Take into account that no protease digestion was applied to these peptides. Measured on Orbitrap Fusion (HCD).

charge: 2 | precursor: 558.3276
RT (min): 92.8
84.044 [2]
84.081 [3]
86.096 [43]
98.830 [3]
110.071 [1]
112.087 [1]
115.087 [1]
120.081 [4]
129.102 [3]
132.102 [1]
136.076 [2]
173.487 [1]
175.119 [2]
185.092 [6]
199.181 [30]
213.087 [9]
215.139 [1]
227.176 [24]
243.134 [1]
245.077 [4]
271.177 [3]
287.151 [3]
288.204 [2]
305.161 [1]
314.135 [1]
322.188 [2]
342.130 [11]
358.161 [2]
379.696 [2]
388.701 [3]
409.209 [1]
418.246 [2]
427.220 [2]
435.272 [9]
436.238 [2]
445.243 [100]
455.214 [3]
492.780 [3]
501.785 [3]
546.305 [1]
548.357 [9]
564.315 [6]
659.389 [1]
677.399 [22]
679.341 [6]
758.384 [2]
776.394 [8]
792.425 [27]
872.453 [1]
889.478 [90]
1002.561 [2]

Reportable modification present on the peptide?
No modifications to list.

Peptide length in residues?
It has 9 residues.

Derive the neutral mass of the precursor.
Subtract 1.00728 from the m/z and multiply the result by 2: 1114.641 Da.

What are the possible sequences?
ILPDEIFRL - confident

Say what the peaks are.
132.10 [y1], 288.20 [y2], 435.27 [y3], 548.36 [y4], 677.40 [y5], 792.43 [y6], 889.48 [y7], 445.24 [y7^2], 1002.56 [y8], 501.79 [y8^2], 227.18 [b2], 492.78 [b8^2], 271.18 [y2-NH3], 418.25 [y3-NH3], 659.39 [y5-H2O], 872.45 [y7-NH3], 436.24 [y7-H2O^2], 199.18 [a2], 185.09 [internal-PD-CO], 213.09 [internal-PD], 215.14 [internal-EI-CO], 243.13 [internal-EI], 245.08 [internal-DE], 342.13 [internal-PDE], 358.16 [internal-DEI], 455.21 [internal-LPDE], 546.31 [internal-EIFR], 758.38 [internal-PDEIFR], 84.04 [E-H2O immonium], 86.10 [L/I immonium], 112.09 [R-NH3 immonium], 120.08 [F immonium]

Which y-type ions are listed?
y1, y2, y3, y4, y5, y6, y7 and y8.

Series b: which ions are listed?
b2 and b8.